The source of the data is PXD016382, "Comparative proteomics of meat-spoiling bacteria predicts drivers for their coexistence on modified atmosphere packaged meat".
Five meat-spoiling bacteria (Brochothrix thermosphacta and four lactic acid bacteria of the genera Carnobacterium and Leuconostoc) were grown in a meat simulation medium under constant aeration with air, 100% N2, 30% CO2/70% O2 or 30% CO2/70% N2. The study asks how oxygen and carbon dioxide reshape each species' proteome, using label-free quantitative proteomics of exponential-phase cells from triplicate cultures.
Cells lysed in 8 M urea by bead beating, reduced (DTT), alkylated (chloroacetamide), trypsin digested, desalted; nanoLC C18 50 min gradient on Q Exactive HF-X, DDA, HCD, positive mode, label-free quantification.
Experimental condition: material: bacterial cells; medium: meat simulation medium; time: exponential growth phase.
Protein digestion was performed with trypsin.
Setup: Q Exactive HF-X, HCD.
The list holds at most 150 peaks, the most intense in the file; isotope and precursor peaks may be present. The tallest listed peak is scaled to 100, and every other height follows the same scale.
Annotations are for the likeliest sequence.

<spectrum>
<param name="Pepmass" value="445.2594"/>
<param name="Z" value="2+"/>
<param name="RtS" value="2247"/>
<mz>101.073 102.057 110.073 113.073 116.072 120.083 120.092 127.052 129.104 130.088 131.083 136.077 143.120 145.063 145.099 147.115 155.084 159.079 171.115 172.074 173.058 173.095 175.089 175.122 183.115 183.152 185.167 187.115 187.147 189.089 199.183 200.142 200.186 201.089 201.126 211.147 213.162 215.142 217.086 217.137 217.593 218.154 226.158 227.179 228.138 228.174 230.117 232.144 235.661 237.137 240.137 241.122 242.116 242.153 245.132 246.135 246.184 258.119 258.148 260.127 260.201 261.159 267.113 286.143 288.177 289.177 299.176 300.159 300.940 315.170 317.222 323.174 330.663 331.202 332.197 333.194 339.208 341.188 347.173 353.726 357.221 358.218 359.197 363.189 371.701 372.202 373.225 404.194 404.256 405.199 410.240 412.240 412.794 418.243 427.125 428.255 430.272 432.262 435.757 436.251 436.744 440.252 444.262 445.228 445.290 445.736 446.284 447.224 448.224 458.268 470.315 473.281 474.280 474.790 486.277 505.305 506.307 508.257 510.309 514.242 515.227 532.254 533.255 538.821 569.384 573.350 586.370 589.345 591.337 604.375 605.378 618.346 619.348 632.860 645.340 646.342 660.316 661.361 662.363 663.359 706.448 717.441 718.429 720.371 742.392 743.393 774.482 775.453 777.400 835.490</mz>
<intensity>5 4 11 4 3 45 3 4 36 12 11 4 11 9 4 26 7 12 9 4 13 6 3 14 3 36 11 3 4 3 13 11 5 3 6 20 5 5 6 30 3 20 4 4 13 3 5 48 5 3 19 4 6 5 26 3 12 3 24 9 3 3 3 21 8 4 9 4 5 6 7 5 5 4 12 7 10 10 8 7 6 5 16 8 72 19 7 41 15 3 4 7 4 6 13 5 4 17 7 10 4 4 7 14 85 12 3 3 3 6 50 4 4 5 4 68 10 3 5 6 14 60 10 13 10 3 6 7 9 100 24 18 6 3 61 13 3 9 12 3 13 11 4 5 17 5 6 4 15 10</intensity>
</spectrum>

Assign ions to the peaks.
y1 147.12 | y2 246.18 | y3 317.22 | y4 404.26 | y5 505.31 | y6 604.38 | y8 774.48 | b2 173.06 | b3 286.14 | y1-H2O 129.10 | y1-NH3 130.09 | y2-H2O 228.17 | a2 145.06 | a3 258.15 | precursor-H2O++ 436.25 | precursor-NH3++ 436.74 | internal TSA-H2O 242.12 | internal TSA 260.13 | internal VTSA 359.20 | y5 M+1 506.31 | y6 M+1 605.38

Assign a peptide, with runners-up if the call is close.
{"N[Deamidated]GIVTSAVK": 0.99}

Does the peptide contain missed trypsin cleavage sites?
Missed cleavages: none.

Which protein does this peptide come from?
Tex family protein (RAK27_02240, A0AAW9K2F2, Carnobacterium maltaromaticum), residues 192 to 200.